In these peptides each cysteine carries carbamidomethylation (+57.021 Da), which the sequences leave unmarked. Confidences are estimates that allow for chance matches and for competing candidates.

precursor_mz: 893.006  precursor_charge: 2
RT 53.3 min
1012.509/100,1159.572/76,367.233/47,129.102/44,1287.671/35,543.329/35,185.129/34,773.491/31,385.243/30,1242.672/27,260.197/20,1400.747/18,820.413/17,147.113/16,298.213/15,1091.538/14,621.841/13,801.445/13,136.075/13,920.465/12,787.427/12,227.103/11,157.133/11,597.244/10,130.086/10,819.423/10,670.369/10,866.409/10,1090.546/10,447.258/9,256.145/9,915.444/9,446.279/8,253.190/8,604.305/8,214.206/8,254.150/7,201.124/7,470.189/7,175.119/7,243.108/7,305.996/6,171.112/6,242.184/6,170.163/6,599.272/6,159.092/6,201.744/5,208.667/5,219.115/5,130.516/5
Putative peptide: IALSLKFPEENPWLK
How sure: firm
Modified residues: none
Molecular formula: C86H133N19O22
Theoretical neutral mass: 1783.9873 Da
Explained intensity: 73%
Cleavages seen: 11 of 14
Source protein: 4-hydroxy-3-methylbut-2-enyl diphosphate reductase (ispH, B0MJ43)
Location: 531-545
Assignments: y(1)-H2O = 129.102, y(1)-NH3 = 130.086, y(1) = 147.113, a(2) = 157.133, immonium W = 159.092, b(2) = 185.129, internal-LS = 201.124, internal-PE = 227.103, y(2)-H2O = 242.184, y(2) = 260.197, b(3) = 298.213, b(4)-H2O = 367.233, b(4) = 385.243, y(3) = 446.279, internal-PEEN = 470.189, y(4) = 543.329, b(11)++ = 621.841, b(12)++ = 670.369, b(7) = 773.491, y(7) = 915.444, y(8) = 1012.509, y(9) = 1159.572, b(11) = 1242.672, y(10) = 1287.671, y(11) = 1400.747

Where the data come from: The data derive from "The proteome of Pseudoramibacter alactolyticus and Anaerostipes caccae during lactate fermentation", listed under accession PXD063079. The study's record names Anaerostipes caccae and Pseudoramibacter alactolyticus. The sample: material: cells; time: mid-exponential phase. Protein cleavage by trypsin. Spectra were acquired by HCD fragmentation; the instrument was Q Exactive.